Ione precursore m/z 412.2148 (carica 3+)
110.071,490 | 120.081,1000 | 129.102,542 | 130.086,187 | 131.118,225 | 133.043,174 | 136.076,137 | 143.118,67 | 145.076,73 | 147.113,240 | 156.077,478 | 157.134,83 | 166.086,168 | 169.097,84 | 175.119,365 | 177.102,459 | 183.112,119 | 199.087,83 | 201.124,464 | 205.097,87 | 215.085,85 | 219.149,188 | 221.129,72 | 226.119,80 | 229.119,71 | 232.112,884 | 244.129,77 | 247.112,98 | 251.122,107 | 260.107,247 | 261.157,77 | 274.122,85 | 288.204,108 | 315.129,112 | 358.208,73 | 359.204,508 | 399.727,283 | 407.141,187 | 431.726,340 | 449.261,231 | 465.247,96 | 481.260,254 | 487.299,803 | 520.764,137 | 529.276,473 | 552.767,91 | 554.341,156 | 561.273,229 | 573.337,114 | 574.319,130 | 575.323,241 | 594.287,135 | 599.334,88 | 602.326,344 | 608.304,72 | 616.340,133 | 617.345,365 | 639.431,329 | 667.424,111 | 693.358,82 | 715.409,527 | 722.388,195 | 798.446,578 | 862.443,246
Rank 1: IC[Carbamidomethyl]VM[Oxidation]LDKPSR, near certain
Modifications: carbamidomethylation on C2 and oxidation on M4
Molecular formula: C51H91N15O16S2
Theoretical neutral mass: 1233.6210 Da
Precursor error: +1.3 ppm
Share of listed intensity explained: 38%
Bonds covered: 8 of 9
Order taken from the database: P8-S9
Peak identities: {"133.043": "Imm-C(cam)", "175.119": "y1", "274.122": "b2", "358.208": "y6 2+", "359.204": "y3", "399.727": "y7-CH4SO 2+", "407.141": "int(C[Carbamidomethyl]VM[Oxidation])", "431.726": "y7 2+", "449.261": "y8-CH4SO 2+", "481.260": "y8 2+", "487.299": "y4", "529.276": "y9-CH4SO 2+", "552.767": "y9-NH3 2+", "561.273": "y9 2+", "602.326": "y5", "715.409": "y6", "798.446": "y7-CH4SO", "862.443": "y7"}

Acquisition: The proteins were cleaved with trypsin. Acquisition: HCD on Orbitrap Exploris 480.